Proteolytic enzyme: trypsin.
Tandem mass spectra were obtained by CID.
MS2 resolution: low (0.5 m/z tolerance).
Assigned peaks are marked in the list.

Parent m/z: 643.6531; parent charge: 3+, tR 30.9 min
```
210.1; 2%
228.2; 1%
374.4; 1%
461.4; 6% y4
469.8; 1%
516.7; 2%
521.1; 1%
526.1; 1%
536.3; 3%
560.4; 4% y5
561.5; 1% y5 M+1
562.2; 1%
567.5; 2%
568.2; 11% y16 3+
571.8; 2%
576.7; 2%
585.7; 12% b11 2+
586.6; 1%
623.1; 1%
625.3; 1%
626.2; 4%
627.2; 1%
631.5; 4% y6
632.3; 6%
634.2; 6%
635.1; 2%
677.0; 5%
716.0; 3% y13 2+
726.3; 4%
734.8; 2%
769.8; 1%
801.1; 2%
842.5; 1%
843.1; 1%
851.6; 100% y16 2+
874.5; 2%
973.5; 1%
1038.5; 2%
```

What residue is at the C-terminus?
It is arginine (R).

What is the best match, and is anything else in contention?
QVPSSGERDVNEAVSQAR - almost certain

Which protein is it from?
Aldehyde dehydrogenase domain-containing protein (A0A8W8MEV5), residues 90 to 107 (shared; other genes: 1).

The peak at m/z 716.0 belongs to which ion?
m/z 716.0 is identified as y13 2+, representing the last 13 residues (GERDVNEAVSQAR), charge 2+.

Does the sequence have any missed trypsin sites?
1 skipped, after R8.

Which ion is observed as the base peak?
The identity of the m/z 851.6 peak is y16 2+: the last 16 residues (PSSGERDVNEAVSQAR), charge 2+.